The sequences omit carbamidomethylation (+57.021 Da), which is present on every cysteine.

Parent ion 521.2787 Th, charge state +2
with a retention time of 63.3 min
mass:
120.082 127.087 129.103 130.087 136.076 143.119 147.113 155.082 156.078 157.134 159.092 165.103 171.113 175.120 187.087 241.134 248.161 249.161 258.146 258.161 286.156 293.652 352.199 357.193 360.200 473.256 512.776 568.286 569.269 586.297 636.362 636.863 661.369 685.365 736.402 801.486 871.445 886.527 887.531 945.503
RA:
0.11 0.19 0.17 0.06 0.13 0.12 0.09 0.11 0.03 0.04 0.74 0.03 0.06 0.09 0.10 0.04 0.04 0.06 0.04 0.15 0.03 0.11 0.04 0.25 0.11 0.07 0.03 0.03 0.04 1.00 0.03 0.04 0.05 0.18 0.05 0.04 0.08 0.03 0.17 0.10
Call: GLWVPEGQR (99%)
Monoisotopic mass: 1040.5403 Da
Matched intensity: 58%
Protein's organism: Homo sapiens
Observed mass: 1040.543 Da
Order not fixed by the main ion series: G1-L2, P5-E6, G7-Q8
Fragment matches:
mz,ion
143.119,a(2)
159.092,W immonium
171.113,b(2)
175.120,y(1)
286.156,y(2)-17
293.652,y(5)^2
357.193,b(3)
360.200,y(3)
568.286,y(5)-18
569.269,y(5)-17
586.297,y(5)
685.365,y(6)
871.445,y(7)

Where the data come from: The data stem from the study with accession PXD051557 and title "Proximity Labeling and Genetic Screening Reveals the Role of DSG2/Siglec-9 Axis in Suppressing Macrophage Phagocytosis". Derived from Homo sapiens. The sample: strain: A375 melanoma cell line; material: cells; extract: streptavidin enrichment of biotinylated proteins. Cleaved with trypsin. The peptide ions were fragmented by HCD; the mass spectrometer was Q Exactive.